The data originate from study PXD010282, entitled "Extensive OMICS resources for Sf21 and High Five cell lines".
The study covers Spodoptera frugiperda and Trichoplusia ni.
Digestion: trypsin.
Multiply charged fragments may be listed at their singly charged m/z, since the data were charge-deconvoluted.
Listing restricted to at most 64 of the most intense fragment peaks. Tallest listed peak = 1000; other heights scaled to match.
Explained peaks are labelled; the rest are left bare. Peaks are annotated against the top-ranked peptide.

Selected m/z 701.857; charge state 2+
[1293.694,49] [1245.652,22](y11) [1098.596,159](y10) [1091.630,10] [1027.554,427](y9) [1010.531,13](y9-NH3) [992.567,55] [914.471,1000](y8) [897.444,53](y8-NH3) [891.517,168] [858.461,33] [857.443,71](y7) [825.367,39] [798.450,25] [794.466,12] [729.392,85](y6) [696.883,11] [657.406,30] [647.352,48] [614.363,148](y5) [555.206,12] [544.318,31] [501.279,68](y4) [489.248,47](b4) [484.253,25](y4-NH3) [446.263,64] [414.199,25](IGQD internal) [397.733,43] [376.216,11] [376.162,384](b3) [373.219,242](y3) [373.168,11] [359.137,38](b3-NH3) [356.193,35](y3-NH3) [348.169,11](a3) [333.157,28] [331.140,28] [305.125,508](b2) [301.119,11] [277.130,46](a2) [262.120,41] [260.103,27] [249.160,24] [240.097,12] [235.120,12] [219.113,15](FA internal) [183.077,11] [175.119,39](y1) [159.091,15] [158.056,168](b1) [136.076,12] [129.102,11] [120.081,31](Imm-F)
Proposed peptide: (+43.01)-NFAIGQDIQPTR [highly likely]
Mods: carbamylation on the N-terminus
Elemental formula: C60H95N19O20
Bonds covered: 10 of 11
Precursor neutral mass: 1401.699 Da